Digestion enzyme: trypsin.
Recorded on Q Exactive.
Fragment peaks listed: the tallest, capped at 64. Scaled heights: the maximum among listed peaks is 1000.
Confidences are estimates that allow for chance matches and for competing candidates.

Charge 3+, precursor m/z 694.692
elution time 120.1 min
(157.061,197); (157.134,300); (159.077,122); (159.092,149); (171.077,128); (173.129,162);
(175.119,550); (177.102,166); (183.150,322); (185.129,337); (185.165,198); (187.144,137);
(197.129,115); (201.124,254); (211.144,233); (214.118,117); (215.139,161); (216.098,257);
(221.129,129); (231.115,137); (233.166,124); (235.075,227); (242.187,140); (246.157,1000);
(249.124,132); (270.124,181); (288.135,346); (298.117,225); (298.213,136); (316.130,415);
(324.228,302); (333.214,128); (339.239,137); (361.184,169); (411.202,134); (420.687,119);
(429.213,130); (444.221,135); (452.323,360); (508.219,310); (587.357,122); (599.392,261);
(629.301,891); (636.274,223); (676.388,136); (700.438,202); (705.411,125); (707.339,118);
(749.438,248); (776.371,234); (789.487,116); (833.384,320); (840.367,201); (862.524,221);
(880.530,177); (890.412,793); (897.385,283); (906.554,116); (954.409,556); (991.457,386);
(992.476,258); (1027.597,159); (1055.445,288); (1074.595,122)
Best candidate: EWIKPILFTGGFGQM[Oxidation]DAR (confident)
Molecular formula: C96H144N24O26S; Matched intensity: 60%; Backbone bonds with an ion: 12 of 17; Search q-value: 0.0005; Measured neutral mass: 2081.054 Da
Assignments: 175.119 y1 +R, 246.157 y2 +A, 361.184 y3 +D, 508.219 y4 +M[Oxidation], 636.274 y5 +Q, 840.367 y7 +FG, 420.687 y7++, 897.385 y8 +G, 954.409 y9 +G, 1055.445 y10 +T, 316.130 b2 +EW, 429.213 b3 +I, 880.530 b7, 1027.597 b8 +F, 444.221 y4-CH4SO, 629.301 y6-CH4SO, 776.371 y7-CH4SO, 890.412 y9-CH4SO, 991.457 y10-CH4SO, 298.117 b2-H2O, 411.202 b3-H2O, 749.438 b6-H2O, 862.524 b7-H2O, 288.135 a2, 216.098 internal TGG, 324.228 internal PIL, 339.239 internal IKP, 452.323 internal IKPI, 159.092 imm(W)